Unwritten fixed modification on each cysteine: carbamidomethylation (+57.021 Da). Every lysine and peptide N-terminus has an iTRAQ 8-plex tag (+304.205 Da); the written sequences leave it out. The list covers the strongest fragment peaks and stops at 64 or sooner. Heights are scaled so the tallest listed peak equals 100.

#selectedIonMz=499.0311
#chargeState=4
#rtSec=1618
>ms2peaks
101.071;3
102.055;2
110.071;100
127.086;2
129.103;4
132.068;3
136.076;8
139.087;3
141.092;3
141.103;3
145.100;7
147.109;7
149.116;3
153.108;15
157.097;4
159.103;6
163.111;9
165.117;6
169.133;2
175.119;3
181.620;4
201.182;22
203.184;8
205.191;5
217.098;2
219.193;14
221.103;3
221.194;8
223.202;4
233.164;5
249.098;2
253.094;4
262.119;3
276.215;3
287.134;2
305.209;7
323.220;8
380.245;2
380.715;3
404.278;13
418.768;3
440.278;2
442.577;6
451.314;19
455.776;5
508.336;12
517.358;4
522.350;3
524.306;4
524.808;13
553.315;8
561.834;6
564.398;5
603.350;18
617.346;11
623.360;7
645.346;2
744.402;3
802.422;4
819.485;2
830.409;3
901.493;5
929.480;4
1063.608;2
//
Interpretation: VLYRPDGQHDGK
Probability: 0.99
Elemental formula: C74[13C]14H141N25[15N]2O25 | Intensity explained: 47% | Backbone bonds with an ion: 9 of 11 | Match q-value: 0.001 | Observed mass: 1992.095 Da
Identified fragments:
| m/z | ion |
|---|---|
| 101.071 | Q immonium |
| 110.071 | H immonium |
| 136.076 | Y immonium |
| 253.094 | int HD |
| 305.209 | cleaved tag |
| 380.715 | y4^2 |
| 404.278 | b1 |
| 418.768 | b4^2 |
| 451.314 | y1 |
| 508.336 | y2 |
| 517.358 | b2 |
| 524.808 | b6^2 |
| 553.315 | b7^2 |
| 617.346 | b8^2 |
| 623.360 | y3 |
| 819.485 | b4-17 |

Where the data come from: Sample source (organism): Capra hircus. Recorded for this sample: strain: Anhui white goat; material: ovary; itraq mix: prepubertal and pubertal ovaries. The peptides result from digestion with trypsin. Analysis was carried out on Q Exactive HF.